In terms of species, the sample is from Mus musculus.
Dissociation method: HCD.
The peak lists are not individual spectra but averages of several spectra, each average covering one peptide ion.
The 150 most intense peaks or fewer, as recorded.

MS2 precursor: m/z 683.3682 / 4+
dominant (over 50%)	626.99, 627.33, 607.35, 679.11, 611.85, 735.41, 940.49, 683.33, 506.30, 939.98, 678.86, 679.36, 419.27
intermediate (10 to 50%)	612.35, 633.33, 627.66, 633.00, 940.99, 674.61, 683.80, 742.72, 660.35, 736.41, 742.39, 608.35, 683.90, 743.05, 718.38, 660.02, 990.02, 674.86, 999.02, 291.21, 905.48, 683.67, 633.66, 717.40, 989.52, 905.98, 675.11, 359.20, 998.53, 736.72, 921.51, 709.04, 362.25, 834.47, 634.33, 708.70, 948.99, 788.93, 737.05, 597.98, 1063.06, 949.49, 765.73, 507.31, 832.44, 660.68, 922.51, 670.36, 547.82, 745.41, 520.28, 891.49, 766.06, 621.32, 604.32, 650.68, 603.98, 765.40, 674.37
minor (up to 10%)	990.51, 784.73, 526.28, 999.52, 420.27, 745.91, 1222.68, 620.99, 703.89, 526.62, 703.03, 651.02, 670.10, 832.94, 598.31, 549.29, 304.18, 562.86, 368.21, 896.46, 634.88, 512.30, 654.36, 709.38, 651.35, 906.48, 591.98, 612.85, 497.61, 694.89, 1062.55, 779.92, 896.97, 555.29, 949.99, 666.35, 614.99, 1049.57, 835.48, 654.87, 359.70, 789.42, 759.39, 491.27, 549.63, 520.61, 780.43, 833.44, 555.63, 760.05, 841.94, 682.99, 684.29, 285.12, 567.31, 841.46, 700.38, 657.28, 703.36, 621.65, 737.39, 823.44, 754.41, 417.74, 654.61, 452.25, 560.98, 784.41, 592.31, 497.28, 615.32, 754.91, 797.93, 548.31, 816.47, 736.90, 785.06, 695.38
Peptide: (+144.10)-K(+144.10)RAS(+79.97)LVAQPSTSSQSVQTSGAK(+144.10), probability 0.99
Modified residues: an iTRAQ 4-plex tag on the N-terminus, an iTRAQ 4-plex tag on K1, phosphorylation on S4 and an iTRAQ 4-plex tag on K22
Chemical formula: C103[13C]9H197N33[15N]3O40P
Cleavages seen: 15 of 21
Source protein: SAYSvFN domain-containing protein 1 (Saysd1, Q8K190)
Location: 13-34
Protein's organism: Mus musculus
Fragment matches: {"291.21": "y1 +K(+144.10)", "362.25": "y2 +A", "419.27": "y3 +G", "506.30": "y4 +S", "607.35": "y5 +T", "304.18": "y5++", "735.41": "y6 +Q", "368.21": "y6++", "834.47": "y7 +V", "417.74": "y7++", "921.51": "y8 +S", "1049.57": "y9 +Q", "512.30": "b6++", "547.82": "b7++ +A", "1222.68": "b8 +Q", "611.85": "b8++", "703.89": "b10++ +PS", "754.41": "b11++ +T", "797.93": "b12++ +S", "841.46": "b13++ +S", "905.48": "b14++ +Q", "603.98": "b14+++", "948.99": "b15++ +S", "633.00": "b15+++", "998.53": "b16++ +V", "1062.55": "b17++ +Q", "708.70": "b17+++", "742.39": "b18+++ +T", "717.40": "y6-H2O", "718.38": "y6-NH3", "359.20": "y6-H2O++", "816.47": "y7-H2O", "452.25": "y8-H2O++", "562.86": "b8-H3PO4++", "694.89": "b10-H2O++", "745.41": "b11-H2O++", "788.93": "b12-H2O++", "832.44": "b13-H2O++", "896.46": "b14-H2O++", "939.98": "b15-H2O++", "989.52": "b16-H2O++", "678.86": "precursor-H2O++++", "679.11": "precursor-NH3++++", "359.70": "y6-H2O++ 13C", "420.27": "y3 13C", "507.31": "y4 13C", "548.31": "b7++ 13C", "604.32": "b14+++ 13C", "608.35": "y5 13C", "612.35": "b8++ 13C", "612.85": "b8++ 13C2", "633.33": "b15+++ 13C", "633.66": "b15+++ 13C2", "679.36": "precursor-NH3++++ 13C", "695.38": "b10-H2O++ 13C", "709.04": "b17+++ 13C", "709.38": "b17+++ 13C2", "736.41": "y6 13C", "742.72": "b18+++ 13C", "743.05": "b18+++ 13C2", "745.91": "b11-H2O++ 13C", "754.91": "b11++ 13C", "789.42": "b12-H2O++ 13C", "832.94": "b13-H2O++ 13C", "833.44": "b13-H2O++ 13C2", "835.48": "y7 13C", "841.94": "b13++ 13C", "896.97": "b14-H2O++ 13C", "905.98": "b14++ 13C", "906.48": "b14++ 13C2", "922.51": "y8 13C", "940.49": "b15-H2O++ 13C", "940.99": "b15-H2O++ 13C2", "949.49": "b15++ 13C", "949.99": "b15++ 13C2", "990.02": "b16-H2O++ 13C", "990.51": "b16-H2O++ 13C2", "999.02": "b16++ 13C", "999.52": "b16++ 13C2", "1063.06": "b17++ 13C"}